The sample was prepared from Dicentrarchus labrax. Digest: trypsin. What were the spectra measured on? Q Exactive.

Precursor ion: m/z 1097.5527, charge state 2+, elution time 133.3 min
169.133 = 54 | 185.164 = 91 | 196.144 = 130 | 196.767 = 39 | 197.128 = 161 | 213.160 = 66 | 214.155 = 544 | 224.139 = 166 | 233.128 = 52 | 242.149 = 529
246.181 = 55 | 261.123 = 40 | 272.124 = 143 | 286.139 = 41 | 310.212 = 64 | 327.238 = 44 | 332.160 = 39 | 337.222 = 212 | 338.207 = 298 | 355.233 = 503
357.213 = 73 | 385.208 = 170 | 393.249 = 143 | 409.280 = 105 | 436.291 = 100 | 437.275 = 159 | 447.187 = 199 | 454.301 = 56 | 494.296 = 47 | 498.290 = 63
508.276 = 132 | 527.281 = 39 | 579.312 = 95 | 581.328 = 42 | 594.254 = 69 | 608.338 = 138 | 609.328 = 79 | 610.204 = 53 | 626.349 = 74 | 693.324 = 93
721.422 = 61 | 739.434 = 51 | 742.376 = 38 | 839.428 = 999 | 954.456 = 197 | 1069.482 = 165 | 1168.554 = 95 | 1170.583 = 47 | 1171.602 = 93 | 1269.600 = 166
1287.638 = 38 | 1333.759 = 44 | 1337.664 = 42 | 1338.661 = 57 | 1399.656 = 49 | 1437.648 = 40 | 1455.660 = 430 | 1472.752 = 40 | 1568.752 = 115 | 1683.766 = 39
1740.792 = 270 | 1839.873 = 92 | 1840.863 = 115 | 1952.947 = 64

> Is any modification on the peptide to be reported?
No, none to report.

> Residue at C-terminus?
The residue is lysine (K).

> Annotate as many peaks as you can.
| m/z | ion |
|---|---|
| 185.164 | LV-CO internal |
| 213.160 | LV internal |
| 214.155 | a2 |
| 224.139 | b2-H2O |
| 233.128 | PY-CO internal |
| 242.149 | b2 |
| 246.181 | y2 |
| 261.123 | PY internal |
| 272.124 | VGD internal |
| 286.139 | GDI internal |
| 327.238 | a3 |
| 332.160 | PYA internal |
| 337.222 | b3-H2O |
| 338.207 | b3-NH3 |
| 355.233 | b3 |
| 385.208 | LVGD internal |
| 393.249 | y3 |
| 436.291 | b4-H2O |
| 437.275 | b4-NH3 |
| 447.187 | DPYA internal |
| 454.301 | b4 |
| 494.296 | b5-NH3 |
| 508.276 | y4 |
| 579.312 | y5 |
| 594.254 | PYADF internal |
| 608.338 | b6-H2O |
| 609.328 | b6-NH3 |
| 626.349 | b6 |
| 693.324 | PYADFV internal |
| 721.422 | b7-H2O |
| 739.434 | b7 |
| 742.376 | y6 |
| 839.428 | y7 |
| 954.456 | y8 |
| 1069.482 | y9 |
| 1168.554 | y10 |
| 1269.600 | y11 |
| 1337.664 | b13-H2O |
| 1338.661 | b13-H2O+i |
| 1437.648 | y13-H2O |
| 1455.660 | y13 |
| 1568.752 | y14 |
| 1683.766 | y15 |
| 1740.792 | y16 |
| 1839.873 | y17 |
| 1840.863 | y17+i |
| 1952.947 | y18 |

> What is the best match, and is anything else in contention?
QILVGDIGETVDDPYADFVK (very high, 99%)